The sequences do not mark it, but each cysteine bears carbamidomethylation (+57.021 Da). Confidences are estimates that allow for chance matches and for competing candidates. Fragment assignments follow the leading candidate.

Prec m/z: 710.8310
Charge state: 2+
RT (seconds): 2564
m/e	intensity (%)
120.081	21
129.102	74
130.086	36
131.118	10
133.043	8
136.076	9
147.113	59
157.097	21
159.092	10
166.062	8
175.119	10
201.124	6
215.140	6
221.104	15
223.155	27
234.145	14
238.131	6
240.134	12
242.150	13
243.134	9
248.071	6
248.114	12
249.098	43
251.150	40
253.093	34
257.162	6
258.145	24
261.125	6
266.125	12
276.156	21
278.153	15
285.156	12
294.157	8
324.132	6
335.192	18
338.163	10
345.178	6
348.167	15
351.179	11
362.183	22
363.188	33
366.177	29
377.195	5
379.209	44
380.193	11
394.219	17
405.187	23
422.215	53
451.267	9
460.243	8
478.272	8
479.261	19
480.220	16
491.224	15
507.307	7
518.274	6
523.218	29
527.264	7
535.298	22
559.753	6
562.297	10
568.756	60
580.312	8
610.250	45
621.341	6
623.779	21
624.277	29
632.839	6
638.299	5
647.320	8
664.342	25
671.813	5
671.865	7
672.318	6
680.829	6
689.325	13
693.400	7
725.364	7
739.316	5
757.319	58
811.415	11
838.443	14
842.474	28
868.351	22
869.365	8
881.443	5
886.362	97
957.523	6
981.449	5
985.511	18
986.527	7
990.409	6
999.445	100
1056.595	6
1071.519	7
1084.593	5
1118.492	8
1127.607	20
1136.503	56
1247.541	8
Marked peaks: 147.113 [y1] | 276.156 [y2] | 363.188 [y3] | 523.218 [y4] | 610.250 [y5] | 757.319 [y6] | 886.362 [y7] | 999.445 [y8] | 1136.503 [y9] | 568.756 [y9 2+] | 157.097 [b1] | 285.156 [b2] | 422.215 [b3] | 535.298 [b4] | 664.342 [b5] | 811.415 [b6] | 130.086 [y1-NH3] | 258.145 [y2-H2O] | 345.178 [y3-H2O] | 739.316 [y6-H2O] | 868.351 [y7-H2O] | 491.224 [y8-H2O 2+] | 1118.492 [y9-H2O] | 559.753 [y9-H2O 2+] | 1247.541 [y10-NH3] | 623.779 [y10-H2O 2+] | 624.277 [y10-NH3 2+] | 405.187 [b3-NH3] | 518.274 [b4-NH3] | 647.320 [b5-NH3] | 129.102 [a1] | 257.162 [a2] | 394.219 [a3] | 507.307 [a4] | 215.140 [int. LE-CO] | 223.155 [int. HL-CO] | 238.131 [int. QH-CO] | 243.134 [int. LE] | 248.071 [int. SC] | 251.150 [int. HL] | 266.125 [int. QH] | 362.183 [int. HLE-H2O] | 379.209 [int. QHL] | 380.193 [int. HLE] | 527.264 [int. HLEF] | 120.081 [F immonium] | 133.043 [C(cam) immonium]
ID: (+43.01)-IQHLEFSCSEK
ID confidence: near certain, 99%
Competing matches: none close
Elemental formula: C60H93N17O21S
Calculated mass: 1419.6453 Da
Intensity explained: 67%
Backbone bonds with an ion: 10 of 10
Protein's organism: Homo sapiens

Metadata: The biological material was derived from Homo sapiens. Recorded for this sample: clinical group: histologically normal; time: adult; material: monocytes; extract: basic reversed-phase peptide fractionation; method: basic reversed-phase fractionation, LTQ Orbitrap Elite; fraction: 06. The proteins were cleaved with trypsin. Acquired with HCD fragmentation.